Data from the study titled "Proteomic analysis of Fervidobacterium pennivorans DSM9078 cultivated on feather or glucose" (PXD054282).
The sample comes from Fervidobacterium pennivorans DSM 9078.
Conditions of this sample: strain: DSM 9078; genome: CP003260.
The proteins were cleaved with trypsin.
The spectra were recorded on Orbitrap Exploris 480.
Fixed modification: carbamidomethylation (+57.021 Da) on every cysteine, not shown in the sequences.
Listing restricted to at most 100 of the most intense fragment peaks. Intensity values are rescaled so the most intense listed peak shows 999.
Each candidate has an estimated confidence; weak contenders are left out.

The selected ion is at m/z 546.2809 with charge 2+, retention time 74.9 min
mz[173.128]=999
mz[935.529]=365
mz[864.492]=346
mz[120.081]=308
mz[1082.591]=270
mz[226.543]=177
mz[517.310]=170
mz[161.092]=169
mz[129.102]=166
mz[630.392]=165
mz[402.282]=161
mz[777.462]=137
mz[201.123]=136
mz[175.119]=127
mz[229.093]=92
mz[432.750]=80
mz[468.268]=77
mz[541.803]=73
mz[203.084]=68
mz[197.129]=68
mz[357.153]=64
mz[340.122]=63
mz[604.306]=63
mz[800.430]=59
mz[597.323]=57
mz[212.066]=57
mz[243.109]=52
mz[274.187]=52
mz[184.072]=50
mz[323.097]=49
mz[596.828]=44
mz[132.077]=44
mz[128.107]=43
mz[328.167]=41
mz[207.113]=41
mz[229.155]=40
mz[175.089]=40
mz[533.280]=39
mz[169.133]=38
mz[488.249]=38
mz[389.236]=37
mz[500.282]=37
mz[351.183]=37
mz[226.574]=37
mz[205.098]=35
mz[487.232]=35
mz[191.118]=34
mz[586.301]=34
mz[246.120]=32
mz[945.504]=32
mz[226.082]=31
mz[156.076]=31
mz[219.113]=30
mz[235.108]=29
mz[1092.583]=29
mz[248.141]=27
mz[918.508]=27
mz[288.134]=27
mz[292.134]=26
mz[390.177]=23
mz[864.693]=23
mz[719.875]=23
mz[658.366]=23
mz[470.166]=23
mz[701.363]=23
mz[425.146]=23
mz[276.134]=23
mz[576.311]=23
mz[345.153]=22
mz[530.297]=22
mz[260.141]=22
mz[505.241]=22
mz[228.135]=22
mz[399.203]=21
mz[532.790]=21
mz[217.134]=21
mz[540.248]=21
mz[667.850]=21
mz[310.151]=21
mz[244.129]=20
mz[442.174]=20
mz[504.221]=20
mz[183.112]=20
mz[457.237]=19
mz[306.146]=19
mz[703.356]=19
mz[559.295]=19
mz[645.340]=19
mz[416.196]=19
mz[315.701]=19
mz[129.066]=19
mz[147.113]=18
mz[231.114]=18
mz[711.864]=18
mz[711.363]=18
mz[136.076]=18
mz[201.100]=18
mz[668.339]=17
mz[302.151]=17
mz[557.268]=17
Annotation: 161.092 [y(2)+ +AA]; 292.134 [y(3)+ +M]; 488.249 [y(5)+ +PV]; 559.295 [y(6)+ +A]; 205.098 [b(2)+ +FG]; 533.280 [b(6)+]; 604.306 [b(7)+ +A]; 701.363 [b(8)+ +P]; 800.430 [b(9)+ +V]; 586.301 [b(7)-H2O+]; 576.311 [a(7)+]; 120.081 [F immonium]
Plausible peptides:
1) FGVSAAAPVMAA (likely)
Precursor neutral mass: 1090.547 Da